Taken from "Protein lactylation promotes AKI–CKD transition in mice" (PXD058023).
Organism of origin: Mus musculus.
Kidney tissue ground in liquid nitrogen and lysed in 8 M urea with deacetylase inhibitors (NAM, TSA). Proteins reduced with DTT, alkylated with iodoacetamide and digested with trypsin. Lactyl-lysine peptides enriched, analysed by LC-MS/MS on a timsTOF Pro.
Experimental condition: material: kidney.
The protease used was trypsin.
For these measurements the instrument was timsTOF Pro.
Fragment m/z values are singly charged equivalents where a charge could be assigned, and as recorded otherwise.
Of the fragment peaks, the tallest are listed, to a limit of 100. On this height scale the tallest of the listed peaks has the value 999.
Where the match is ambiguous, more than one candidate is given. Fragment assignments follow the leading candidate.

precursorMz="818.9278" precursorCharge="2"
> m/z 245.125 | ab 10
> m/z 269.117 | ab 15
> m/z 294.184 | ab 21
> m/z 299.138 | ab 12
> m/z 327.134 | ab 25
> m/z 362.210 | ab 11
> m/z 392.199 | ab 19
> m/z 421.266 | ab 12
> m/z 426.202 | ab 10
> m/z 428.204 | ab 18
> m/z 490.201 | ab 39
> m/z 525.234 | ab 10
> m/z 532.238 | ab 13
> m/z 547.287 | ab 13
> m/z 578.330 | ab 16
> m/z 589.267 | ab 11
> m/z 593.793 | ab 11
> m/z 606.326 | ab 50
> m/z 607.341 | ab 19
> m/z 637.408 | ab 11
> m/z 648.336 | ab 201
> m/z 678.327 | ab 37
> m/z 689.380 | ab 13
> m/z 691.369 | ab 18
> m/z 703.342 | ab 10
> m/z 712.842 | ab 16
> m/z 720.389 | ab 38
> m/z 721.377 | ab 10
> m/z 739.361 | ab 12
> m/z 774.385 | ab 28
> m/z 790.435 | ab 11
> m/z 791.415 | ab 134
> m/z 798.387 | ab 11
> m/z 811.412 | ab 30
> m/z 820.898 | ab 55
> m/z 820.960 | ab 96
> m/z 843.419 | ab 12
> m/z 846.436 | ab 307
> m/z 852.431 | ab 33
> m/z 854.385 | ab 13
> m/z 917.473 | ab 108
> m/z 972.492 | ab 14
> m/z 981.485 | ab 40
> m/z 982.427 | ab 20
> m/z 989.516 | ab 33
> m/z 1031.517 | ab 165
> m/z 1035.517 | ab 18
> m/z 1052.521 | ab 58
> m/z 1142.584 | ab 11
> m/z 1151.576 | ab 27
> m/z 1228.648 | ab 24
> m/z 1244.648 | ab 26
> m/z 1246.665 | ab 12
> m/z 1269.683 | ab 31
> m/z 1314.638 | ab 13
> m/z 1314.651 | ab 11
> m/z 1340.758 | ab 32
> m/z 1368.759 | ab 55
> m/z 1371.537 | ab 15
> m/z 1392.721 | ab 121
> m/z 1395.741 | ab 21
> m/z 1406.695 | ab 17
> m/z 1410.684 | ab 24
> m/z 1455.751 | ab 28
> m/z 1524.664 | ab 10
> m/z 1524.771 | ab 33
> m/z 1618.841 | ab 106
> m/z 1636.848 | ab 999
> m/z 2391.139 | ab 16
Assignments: y2 (294.184); b3 (392.199); internal FK[hydroxyisobutyryl]NA (547.287); b4 (606.326); y5 (648.336); b5-NH3 (703.342); b6-NH3 (774.385); b6 (791.415); y7 (846.436); y8 (917.473); b8-NH3 (972.492); b8 (989.516); y9 (1031.517); y11 (1392.721); p (1636.848)
Suggested sequence: LMFK[hydroxyisobutyryl]NAPTPQEFK
Match probability: 90%
Modified residues: hydroxyisobutyrylation on K4 | Chemical formula: C76H117N17O21S | Theoretical neutral mass: 1635.8331 Da | Error: +4.9 ppm | Backbone bonds with an ion: 7 of 12 | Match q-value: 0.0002 | From protein: Neural cell adhesion molecule 1 (Ncam1, P13595)